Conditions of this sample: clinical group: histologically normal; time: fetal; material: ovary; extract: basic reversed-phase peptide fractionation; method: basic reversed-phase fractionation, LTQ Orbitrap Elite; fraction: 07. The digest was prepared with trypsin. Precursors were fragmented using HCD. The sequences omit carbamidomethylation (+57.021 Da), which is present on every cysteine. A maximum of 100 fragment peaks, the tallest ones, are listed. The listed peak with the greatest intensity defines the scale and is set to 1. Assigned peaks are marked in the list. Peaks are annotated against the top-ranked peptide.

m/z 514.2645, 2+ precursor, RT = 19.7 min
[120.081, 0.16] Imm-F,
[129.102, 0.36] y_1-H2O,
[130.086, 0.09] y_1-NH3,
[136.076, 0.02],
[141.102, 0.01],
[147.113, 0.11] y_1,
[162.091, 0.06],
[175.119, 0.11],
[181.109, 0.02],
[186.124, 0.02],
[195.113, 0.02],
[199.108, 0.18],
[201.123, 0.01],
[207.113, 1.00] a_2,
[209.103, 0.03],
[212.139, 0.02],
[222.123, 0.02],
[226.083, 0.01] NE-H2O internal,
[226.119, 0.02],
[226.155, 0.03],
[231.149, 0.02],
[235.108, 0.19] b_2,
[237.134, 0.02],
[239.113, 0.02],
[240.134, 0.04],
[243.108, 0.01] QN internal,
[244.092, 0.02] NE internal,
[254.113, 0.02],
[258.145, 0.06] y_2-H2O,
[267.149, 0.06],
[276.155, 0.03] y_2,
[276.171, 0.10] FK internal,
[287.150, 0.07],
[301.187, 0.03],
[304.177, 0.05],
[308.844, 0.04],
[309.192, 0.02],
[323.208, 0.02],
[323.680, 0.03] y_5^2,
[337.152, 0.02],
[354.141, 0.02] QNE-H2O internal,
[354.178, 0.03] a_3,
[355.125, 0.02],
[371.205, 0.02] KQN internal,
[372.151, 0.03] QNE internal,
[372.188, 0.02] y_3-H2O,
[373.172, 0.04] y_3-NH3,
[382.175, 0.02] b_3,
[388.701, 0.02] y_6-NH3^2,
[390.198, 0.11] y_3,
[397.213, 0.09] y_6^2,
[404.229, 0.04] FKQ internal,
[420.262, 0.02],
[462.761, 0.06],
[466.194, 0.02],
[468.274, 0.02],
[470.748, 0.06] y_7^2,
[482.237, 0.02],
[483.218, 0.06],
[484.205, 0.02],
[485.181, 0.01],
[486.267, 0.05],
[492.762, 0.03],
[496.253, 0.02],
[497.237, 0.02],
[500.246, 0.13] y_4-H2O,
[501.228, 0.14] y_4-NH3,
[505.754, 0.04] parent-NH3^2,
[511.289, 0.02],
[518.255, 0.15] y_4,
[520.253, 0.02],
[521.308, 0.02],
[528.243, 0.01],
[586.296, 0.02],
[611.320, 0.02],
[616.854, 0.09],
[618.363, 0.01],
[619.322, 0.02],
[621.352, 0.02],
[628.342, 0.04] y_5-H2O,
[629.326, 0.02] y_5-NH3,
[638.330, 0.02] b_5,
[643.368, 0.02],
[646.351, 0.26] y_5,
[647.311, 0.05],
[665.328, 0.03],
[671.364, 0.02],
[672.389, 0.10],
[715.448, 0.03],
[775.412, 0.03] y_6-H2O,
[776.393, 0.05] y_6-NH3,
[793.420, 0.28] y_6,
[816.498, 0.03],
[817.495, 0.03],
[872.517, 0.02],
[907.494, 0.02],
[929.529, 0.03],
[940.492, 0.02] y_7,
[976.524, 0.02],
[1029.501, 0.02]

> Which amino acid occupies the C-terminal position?
Lysine (K)

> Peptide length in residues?
It contains 8 residues.

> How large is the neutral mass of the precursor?
The value is 1026.514 Da, the product of (m/z − 1.00728) and 2.

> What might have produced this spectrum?
1. SFFKQNEK	very high

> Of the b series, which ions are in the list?
b2, b3 and b5.

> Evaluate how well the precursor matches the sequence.
Against the calculated m/z of 514.2640, the error is +1.0 ppm.

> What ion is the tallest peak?
Ion a_2 is the peak at m/z 207.113: the first 2 residues (SF), charge 1+, minus CO.

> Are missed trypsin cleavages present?
1, namely after K4.